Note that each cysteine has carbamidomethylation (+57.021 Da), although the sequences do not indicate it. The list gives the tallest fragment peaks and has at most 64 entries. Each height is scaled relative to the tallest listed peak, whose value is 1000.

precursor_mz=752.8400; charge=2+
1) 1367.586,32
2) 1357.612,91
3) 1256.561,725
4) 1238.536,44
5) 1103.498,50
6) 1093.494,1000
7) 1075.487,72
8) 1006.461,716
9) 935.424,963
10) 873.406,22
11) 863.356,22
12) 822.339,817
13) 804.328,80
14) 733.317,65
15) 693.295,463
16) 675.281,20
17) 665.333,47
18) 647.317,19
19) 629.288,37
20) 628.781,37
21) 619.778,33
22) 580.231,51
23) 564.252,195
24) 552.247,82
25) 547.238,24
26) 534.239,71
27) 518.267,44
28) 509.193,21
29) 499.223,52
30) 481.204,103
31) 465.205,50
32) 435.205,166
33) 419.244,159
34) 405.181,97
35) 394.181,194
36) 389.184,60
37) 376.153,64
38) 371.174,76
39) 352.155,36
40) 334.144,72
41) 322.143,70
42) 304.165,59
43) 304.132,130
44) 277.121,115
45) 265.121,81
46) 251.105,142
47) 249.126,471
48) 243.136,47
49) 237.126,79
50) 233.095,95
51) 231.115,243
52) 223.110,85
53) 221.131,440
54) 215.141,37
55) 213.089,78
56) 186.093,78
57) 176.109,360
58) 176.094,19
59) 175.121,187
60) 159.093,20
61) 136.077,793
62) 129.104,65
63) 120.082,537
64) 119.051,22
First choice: FTYSALEEEMER
Confidence: 0.99
Molecular formula: C65H97N15O24S
Precursor error: +6.8 ppm
Explained intensity: 84%
Protein match: Heme oxygenase 2 (HMOX2, P30519)
Neutral mass: 1503.665 Da
Ion assignments:
mz,ion
1093.494,y9
935.424,y7
822.339,y6
136.077,immonium Y
1256.561,y10
1006.461,y8
120.082,immonium F
249.126,b2
693.295,y5
221.131,a2
231.115,b2-H2O
564.252,y4
394.181,b3-H2O
175.121,y1
435.205,y3
251.105,int(YS)
304.132,int(YSA-H2O)
233.095,int(YS-H2O)
1357.612,y11
223.110,int(YS-CO)
552.247,b5-H2O
265.121,int(TY)
804.328,y6-H2O
237.126,int(TY-CO)
1075.487,y9-H2O
334.144,int(TYS-H2O)
322.143,int(YSA)
304.165,y2
499.223,b4
243.136,int(LE)
665.333,b6-H2O
629.288,y10++ iso1
215.141,int(LE-CO)
628.781,y10++
352.155,int(TYS)
619.778,y10-H2O++
675.281,y5-H2O

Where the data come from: The sample comes from Homo sapiens. The fragments were produced by HCD.